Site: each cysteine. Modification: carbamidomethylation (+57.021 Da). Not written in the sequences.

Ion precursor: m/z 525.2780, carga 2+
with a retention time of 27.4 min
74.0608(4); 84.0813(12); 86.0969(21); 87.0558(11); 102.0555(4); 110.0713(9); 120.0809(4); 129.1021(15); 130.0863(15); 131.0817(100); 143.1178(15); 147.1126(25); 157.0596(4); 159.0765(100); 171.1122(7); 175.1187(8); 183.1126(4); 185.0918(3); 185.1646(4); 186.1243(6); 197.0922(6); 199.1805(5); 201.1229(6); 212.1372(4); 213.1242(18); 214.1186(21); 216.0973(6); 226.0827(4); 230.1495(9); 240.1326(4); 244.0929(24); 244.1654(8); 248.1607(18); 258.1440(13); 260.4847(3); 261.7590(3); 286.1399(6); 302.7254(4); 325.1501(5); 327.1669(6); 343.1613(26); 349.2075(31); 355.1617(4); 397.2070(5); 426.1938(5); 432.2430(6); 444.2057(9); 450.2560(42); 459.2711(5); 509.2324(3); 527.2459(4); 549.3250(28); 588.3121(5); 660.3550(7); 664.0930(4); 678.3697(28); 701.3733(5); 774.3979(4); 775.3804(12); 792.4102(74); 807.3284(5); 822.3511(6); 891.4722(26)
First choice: SAVNEVTTTK, probability 99%
Chemical formula: C43H76N12O18
Calculated monoisotopic mass: 1048.5401 Da
Error: +1.3 ppm
Share of listed intensity explained: 82%
Taxon: Caenorhabditis elegans
Measured neutral mass: 1048.541 Da
Residues the ladder does not order: S1-A2
Fragment matches:
74.0608(4) "imm. T"; 84.0813(12) "imm. K-NH3"; 86.0969(21) "n/a"; 87.0558(11) "imm. N"; 102.0555(4) "imm. E"; 110.0713(9) "n/a"; 120.0809(4) "n/a"; 129.1021(15) "y1-H2O"; 130.0863(15) "y1-NH3"; 131.0817(100) "a2"; 143.1178(15) "internal-AV-CO"; 147.1126(25) "y1"; 157.0596(4) "n/a"; 159.0765(100) "b2"; 171.1122(7) "internal-AV"; 175.1187(8) "n/a"; 183.1126(4) "internal-VT-H2O"; 185.0918(3) "n/a"; 185.1646(4) "n/a"; 186.1243(6) "internal-VN-CO"; 197.0922(6) "n/a"; 199.1805(5) "n/a"; 201.1229(6) "internal-VT"; 212.1372(4) "n/a"; 213.1242(18) "n/a"; 214.1186(21) "internal-VN"; 216.0973(6) "internal-NE-CO"; 226.0827(4) "internal-NE-H2O"; 230.1495(9) "a3"; 240.1326(4) "b3-H2O"; 244.0929(24) "internal-NE"; 244.1654(8) "n/a"; 248.1607(18) "y2"; 258.1440(13) "b3"; 260.4847(3) "n/a"; 261.7590(3) "n/a"; 286.1399(6) "n/a"; 302.7254(4) "n/a"; 325.1501(5) "internal-VNE-H2O"; 327.1669(6) "n/a"; 343.1613(26) "internal-VNE"; 349.2075(31) "y3"; 355.1617(4) "b4-NH3"; 397.2070(5) "n/a"; 426.1938(5) "n/a"; 432.2430(6) "y4-H2O"; 444.2057(9) "internal-NEVT"; 450.2560(42) "y4"; 459.2711(5) "n/a"; 509.2324(3) "n/a"; 527.2459(4) "n/a"; 549.3250(28) "y5"; 588.3121(5) "n/a"; 660.3550(7) "y6-H2O"; 664.0930(4) "n/a"; 678.3697(28) "y6"; 701.3733(5) "n/a"; 774.3979(4) "y7-H2O"; 775.3804(12) "y7-NH3"; 792.4102(74) "y7"; 807.3284(5) "n/a"; 822.3511(6) "n/a"; 891.4722(26) "y8"

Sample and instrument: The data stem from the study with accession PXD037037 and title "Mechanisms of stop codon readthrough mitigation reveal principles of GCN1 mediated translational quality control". The study covers Caenorhabditis elegans and Homo sapiens. Cleavage enzyme: trypsin. Spectra were recorded on Q Exactive HF using HCD fragmentation.